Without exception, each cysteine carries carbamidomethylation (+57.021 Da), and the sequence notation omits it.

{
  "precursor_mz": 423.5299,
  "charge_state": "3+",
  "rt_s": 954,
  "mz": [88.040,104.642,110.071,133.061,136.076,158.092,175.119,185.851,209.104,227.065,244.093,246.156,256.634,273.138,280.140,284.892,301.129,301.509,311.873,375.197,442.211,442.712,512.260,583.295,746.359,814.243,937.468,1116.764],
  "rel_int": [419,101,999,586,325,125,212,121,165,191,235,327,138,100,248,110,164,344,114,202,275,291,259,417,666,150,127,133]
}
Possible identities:
#1 DQAAHYAHEAR [0.99]
Chemical formula: C53H77N19O18
Calculated mass: 1267.5694 Da
Intensity explained: 75%
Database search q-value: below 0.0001
Protein match: DUF5324 family protein (OGH68_18715, A0ABY6I8H2)
Position in protein: 34-44
Neutral mass: 1267.568 Da
Order taken from the database: D1-Q2
Fragment assignments:
175.119	y1
246.156	y2
375.197	y3
512.260	y4
256.634	y4 2+
583.295	y5
746.359	y6
442.211	y7 2+
244.093	b2
158.092	y1-NH3
227.065	b2-NH3
88.040	a1
209.104	internal-AH
280.140	internal-AAH
301.129	internal-HY
110.071	immonium H
136.076	immonium Y
442.712	y7 2+ isotope

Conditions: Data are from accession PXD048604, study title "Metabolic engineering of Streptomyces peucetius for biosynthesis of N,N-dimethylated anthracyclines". Source organism: Streptomyces peucetius subsp. caesius. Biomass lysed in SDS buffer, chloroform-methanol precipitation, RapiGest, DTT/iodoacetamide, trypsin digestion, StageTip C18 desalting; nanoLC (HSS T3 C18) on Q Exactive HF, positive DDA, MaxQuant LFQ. Protein digestion was performed with trypsin. The fragmentation method was HCD, and the measurements were made on Q Exactive HF.